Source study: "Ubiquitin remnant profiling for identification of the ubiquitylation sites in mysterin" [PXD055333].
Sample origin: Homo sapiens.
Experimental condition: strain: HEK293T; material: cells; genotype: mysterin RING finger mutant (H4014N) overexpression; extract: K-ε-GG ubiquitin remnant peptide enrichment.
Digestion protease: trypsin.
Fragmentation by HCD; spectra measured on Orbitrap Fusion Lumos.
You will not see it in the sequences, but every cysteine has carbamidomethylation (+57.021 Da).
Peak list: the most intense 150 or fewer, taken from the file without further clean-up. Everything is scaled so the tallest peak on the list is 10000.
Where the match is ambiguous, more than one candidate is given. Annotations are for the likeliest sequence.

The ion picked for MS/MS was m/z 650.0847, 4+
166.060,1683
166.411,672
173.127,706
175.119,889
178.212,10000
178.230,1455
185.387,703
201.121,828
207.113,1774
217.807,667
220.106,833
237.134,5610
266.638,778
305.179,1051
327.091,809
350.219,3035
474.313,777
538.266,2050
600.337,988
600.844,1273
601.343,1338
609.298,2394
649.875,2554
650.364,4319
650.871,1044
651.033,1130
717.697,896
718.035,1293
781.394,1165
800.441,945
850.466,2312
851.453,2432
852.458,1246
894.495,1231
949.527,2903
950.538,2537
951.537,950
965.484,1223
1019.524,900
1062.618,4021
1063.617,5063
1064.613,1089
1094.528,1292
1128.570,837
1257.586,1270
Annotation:
- y1 +R, 175.119
- y4 +AYE, 538.266
- y5 +A, 609.298
- y6 +K(gg), 851.453
- y7 +N, 965.484
- y8 +E, 1094.528
- y9 +Y, 1257.586
- y17^3, 717.697
- b10, 1128.570
- a2, 207.113
- y17^3 13C, 718.035
- y6 13C, 852.458
Leading candidate: FSLVPHNYGLVLYENK(gg)AAYER [very likely, 90%]
Calculated monoisotopic mass: 2596.3074 Da | Error: +0.9 ppm | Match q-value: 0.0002 | Protein's organism: Homo sapiens | Neutral mass: 2596.310 Da